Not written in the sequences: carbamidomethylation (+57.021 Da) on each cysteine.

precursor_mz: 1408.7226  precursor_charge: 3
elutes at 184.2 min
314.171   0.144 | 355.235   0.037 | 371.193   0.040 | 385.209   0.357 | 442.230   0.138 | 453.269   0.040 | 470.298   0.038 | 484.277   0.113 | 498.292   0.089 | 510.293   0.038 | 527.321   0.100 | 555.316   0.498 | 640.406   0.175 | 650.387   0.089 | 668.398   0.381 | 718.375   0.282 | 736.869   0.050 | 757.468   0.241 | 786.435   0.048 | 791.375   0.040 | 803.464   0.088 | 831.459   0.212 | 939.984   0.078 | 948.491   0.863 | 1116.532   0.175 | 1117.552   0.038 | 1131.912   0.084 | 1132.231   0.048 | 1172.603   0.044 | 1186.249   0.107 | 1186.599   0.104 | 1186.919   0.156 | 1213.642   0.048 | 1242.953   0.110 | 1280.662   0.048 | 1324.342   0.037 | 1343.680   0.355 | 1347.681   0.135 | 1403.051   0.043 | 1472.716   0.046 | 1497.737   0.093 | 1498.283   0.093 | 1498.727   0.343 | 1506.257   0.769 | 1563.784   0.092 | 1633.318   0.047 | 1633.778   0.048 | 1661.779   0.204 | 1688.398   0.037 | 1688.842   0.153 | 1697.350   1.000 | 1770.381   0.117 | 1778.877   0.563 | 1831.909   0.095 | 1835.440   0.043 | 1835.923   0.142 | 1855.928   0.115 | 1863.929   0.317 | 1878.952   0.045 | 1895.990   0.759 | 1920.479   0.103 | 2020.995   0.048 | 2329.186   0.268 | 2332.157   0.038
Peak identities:
| m/z | ion |
|---|---|
| 757.468 | y(7) |
| 1172.603 | y(10) +HYD |
| 1472.716 | y(13) +GNE |
| 736.869 | y(13)(2+) |
| 1895.990 | y(17) |
| 948.491 | y(17)(2+) |
| 1343.680 | y(24)(2+) |
| 1506.257 | y(27)(2+) +PLD |
| 1563.784 | y(28)(2+) +D |
| 1697.350 | y(31)(2+) +PAV |
| 1778.877 | y(32)(2+) +Y |
| 1835.440 | y(33)(2+) +I |
| 1863.929 | y(34)(2+) +G |
| 1920.479 | y(35)(2+) +L |
| 385.209 | b(4) |
| 498.292 | b(5) +L |
| 555.316 | b(6) +G |
| 668.398 | b(7) +I |
| 831.459 | b(8) +Y |
| 1213.642 | b(12) |
| 2329.186 | b(22) |
| 1878.952 | y(17)-17 |
| 939.984 | y(17)-17(2+) |
| 1497.737 | y(27)-17(2+) |
| 1688.842 | y(31)-17(2+) |
| 1770.381 | y(32)-17(2+) |
| 650.387 | b(7)-18 |
| 470.298 | a(5) |
| 527.321 | a(6) |
| 640.406 | a(7) |
| 803.464 | a(8) |
| 1403.051 | parent-17(3+) |
| 314.171 | int. IAE |
| 371.193 | int. AELG |
Match: AIAELGIYPAVDPLDSTSRIMDPNIVGNEHYDVARGVQK
Probability: 90%
Next best: n/a
Modifications: none; Formula: C185H295N51O60S; Theoretical neutral mass: 4223.1321 Da; Explained intensity: 74%; Taxon: Mus musculus; Order taken from the database: A1-E4, P9-V11, P13-D15, S16-D22, P23-V26, G27-E29, H30-D32, V33-K39

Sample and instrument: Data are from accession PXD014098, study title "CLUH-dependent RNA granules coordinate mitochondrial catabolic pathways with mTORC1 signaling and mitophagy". Species: Mus musculus. Sample conditions: material: primary hepatocytes; genotype: liver-specific Cluh knockout. The digestion used trypsin. Instrument and fragmentation method: Q Exactive, HCD.